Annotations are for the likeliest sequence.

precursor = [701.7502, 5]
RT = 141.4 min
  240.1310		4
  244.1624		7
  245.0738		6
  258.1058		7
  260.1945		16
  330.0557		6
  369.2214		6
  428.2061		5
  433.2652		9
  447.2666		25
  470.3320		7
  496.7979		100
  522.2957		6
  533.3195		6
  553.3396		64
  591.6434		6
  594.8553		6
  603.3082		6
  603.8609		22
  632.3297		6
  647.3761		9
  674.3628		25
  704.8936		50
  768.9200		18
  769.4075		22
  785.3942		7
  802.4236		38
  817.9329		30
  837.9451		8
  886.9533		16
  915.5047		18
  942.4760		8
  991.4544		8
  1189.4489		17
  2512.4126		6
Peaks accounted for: 496.7979 -> b9^2+, 553.3396 -> b10^2+, 704.8936 -> b13^2+, 817.9329 -> y14^2+, 447.2666 -> b8^2+, 769.4075 -> y13^2+, 603.8609 -> b11^2+, 768.9200 -> b14^2+, 260.1945 -> y2, 647.3761 -> b12^2+, 470.3320 -> y4, 594.8553 -> b11-18^2+, 533.3195 -> y9^2+, 245.0738 -> internal DE
Candidates, best first:
  RRPTPATLVLTSDQS(ph)S(ph)PEVDEDRIPNPLLK	highly likely, 85%
  other	less likely, 15%
Monoisotopic mass: 3503.7062 Da | Error: +2.4 ppm | Share of listed intensity explained: 63% | Bonds covered: 12 of 29 | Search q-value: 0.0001 | Residues the ladder does not order: R1-L8, E18-E21, D22-N26, P27-L28, L29-K30

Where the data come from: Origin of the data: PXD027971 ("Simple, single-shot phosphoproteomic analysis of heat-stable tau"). The study covers Macaca mulatta and Rattus norvegicus. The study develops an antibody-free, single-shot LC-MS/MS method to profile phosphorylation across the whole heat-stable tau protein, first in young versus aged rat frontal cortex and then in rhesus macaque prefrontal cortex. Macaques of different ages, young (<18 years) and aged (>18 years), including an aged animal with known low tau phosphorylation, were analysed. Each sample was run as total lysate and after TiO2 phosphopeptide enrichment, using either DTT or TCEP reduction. Enzyme: trypsin. Data were collected on Q Exactive.